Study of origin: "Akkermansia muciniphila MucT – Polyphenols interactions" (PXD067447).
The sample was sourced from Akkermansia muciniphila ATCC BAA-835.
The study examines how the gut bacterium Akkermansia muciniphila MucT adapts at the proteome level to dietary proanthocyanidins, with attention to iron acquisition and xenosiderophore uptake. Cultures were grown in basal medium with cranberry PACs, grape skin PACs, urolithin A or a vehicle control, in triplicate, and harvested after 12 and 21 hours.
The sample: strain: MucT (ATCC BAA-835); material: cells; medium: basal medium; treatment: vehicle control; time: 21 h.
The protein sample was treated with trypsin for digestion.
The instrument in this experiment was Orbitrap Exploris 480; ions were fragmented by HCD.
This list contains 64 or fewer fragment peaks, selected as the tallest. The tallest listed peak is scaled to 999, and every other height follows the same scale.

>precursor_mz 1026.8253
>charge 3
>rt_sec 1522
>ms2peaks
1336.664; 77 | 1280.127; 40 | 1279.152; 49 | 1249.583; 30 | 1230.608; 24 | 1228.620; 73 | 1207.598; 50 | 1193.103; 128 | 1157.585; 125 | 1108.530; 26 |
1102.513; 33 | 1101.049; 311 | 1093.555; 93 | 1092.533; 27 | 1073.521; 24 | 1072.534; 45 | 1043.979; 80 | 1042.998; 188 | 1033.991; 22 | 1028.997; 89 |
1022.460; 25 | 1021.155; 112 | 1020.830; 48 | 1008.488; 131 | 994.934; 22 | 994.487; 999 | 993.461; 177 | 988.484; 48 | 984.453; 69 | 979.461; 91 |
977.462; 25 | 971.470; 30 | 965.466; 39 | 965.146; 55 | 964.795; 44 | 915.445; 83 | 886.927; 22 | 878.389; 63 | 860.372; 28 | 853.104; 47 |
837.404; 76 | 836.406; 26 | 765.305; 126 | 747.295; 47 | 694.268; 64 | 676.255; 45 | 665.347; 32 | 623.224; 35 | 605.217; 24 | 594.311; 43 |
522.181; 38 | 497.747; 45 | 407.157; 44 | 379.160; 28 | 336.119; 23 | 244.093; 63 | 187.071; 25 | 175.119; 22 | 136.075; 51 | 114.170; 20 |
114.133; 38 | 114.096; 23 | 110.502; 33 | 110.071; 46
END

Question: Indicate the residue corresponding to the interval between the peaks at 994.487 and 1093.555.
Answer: That is a gap of 99.068, so it matches valine (V) (residue mass 99.068).

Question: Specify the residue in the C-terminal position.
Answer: Arginine (R)

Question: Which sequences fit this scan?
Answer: DAGYDTAAIGKWGVGGGGQSHVPMTAGPHQR, confident

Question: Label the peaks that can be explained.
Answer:
  110.07 immonium H
  136.08 immonium Y
  175.12 y(1)
  187.07 b(2)
  244.09 b(3)
  336.12 GYD internal
  379.16 a(4)
  407.16 b(4)
  497.75 y(9)++
  522.18 b(5)
  594.31 y(5)
  605.22 b(6)-H2O
  623.22 b(6)
  665.35 y(6)
  676.26 b(7)-H2O
  694.27 b(7)
  747.30 b(8)-H2O
  765.31 b(8)
  837.40 y(17)++
  860.37 b(9)-H2O
  878.39 b(9)
  886.93 y(18)++
  915.45 y(19)++
  977.46 y(9)-NH3
  984.45 b(21)-H2O++
  988.48 y(30)+++
  993.46 b(21)++
  994.49 y(9)
  1008.49 y(20)++
  1020.83 parent-H2O+++
  1021.16 parent-NH3+++
  1033.99 b(22)-H2O++
  1043.00 b(22)++
  1072.53 y(21)++
  1092.53 y(22)-NH3++
  1093.56 y(10)
  1101.05 y(22)++
  1157.59 y(23)++
  1193.10 y(24)++
  1228.62 y(25)++
  1230.61 y(11)
  1249.58 b(12)
  1279.15 y(26)++
  1336.66 y(27)++